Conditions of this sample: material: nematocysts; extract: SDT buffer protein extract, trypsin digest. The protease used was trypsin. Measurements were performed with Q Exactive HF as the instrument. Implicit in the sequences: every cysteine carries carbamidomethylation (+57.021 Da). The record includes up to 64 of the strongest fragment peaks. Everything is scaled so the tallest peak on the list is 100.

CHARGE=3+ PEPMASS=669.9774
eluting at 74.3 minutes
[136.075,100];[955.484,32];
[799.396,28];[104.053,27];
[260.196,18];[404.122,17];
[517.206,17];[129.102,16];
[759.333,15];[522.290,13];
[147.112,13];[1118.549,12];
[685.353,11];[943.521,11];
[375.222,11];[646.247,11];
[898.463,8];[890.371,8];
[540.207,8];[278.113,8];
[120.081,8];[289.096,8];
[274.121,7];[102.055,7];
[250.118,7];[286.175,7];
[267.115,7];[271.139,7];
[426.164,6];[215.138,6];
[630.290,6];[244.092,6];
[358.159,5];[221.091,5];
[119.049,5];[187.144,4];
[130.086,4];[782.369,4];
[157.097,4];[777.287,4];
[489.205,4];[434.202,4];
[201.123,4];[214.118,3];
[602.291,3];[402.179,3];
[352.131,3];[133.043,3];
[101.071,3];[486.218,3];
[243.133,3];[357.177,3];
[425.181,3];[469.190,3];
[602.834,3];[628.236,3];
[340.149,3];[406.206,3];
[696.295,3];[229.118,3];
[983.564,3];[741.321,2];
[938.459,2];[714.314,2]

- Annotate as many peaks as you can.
  147.11,y1 +K
260.20,y2 +I
375.22,y3 +D
522.29,y4 +F
685.35,y5 +Y
799.40,y6 +N
898.46,y7 +V
955.48,y8 +G
1118.55,y9 +Y
274.12,b2 +IC
402.18,b3 +Q
517.21,b4 +D
630.29,b5 +L
759.33,b6 +E
890.37,b7 +M
129.10,y1-H2O
130.09,y1-NH3
782.37,y6-NH3
938.46,y8-NH3
741.32,b6-H2O
602.29,a5
157.10,internal GV
201.12,internal DL-CO
214.12,internal VN
215.14,internal LE-CO
221.09,internal YG
229.12,internal DL
243.13,internal LE
244.09,internal QD
250.12,internal NY-CO
271.14,internal GVN
278.11,internal NY
289.10,internal CQ
340.15,internal DLE-H2O
352.13,internal MYG
357.18,internal QDL
358.16,internal DLE
404.12,internal CQD
425.18,internal NYF
426.16,internal YFD
434.20,internal YGVN
486.22,internal QDLE
540.21,internal NYFD
101.07,imm. Q
102.06,imm. E
104.05,imm. M
120.08,imm. F
133.04,imm. C(cam)
136.08,imm. Y

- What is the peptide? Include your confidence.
  ICQDLEMYGVNYFDIK
Probability: 99%

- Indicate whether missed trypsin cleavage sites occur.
  None.

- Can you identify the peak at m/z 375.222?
  Identity of m/z 375.222: y3 - the last 3 residues (DIK), charge 1+.

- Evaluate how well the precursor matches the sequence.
  By calculation the m/z is 669.9779, which means an error of -0.7 ppm.